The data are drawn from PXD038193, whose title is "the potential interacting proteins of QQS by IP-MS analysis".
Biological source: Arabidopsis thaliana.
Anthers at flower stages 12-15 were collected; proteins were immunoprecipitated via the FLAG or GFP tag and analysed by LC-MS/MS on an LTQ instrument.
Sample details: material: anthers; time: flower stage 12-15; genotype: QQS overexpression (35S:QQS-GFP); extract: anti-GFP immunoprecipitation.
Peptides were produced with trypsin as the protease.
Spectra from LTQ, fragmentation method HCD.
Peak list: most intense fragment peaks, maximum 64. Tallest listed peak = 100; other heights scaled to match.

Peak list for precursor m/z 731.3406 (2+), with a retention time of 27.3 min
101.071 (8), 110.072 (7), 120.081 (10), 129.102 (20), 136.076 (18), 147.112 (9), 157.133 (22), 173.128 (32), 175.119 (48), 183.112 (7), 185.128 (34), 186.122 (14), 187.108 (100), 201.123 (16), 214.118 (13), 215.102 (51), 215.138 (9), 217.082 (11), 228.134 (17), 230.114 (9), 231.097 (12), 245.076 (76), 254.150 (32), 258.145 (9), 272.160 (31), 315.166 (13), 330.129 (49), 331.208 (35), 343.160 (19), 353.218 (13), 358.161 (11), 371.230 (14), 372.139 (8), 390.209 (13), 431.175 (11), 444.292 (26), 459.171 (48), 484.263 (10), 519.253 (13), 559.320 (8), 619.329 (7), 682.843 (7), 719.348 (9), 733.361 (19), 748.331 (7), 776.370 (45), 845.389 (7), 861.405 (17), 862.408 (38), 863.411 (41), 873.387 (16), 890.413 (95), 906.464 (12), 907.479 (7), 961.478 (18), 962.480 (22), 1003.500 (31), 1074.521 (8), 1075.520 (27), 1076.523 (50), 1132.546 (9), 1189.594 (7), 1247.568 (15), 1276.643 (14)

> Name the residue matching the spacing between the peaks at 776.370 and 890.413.
A difference of 114.043 is observed; it matches asparagine (N), residue mass 114.043.

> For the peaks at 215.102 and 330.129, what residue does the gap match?
Spacing 115.027 -> aspartate (D), residue mass 115.027.

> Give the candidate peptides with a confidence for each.
* DVDEINGC[Carbamidomethyl]DIGVR (prob. 90%)

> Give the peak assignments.
187.108 -> a2+, 890.413 -> y8+, 245.076 -> int(DE), 215.102 -> b2+, 330.129 -> b3+, 459.171 -> b4+, 175.119 -> y1+, 776.370 -> y7+, 331.208 -> y3+, 1003.500 -> y9+, 444.292 -> y4+, 228.134 -> int(IN), 873.387 -> y8-NH3+, 1247.568 -> y11+, 431.175 -> a4+, 217.082 -> int(DE-CO), 358.161 -> int(DEI), 719.348 -> y6+, 1132.546 -> y10+, 559.320 -> y5+
Probably mixed in: LASINVENVETNR (2+, m/z 729.88): 185.128 -> b2+, 272.160 -> b3+, 390.209 -> y3+, 519.253 -> y4+, 861.405 -> y7+, 1074.521 -> y9+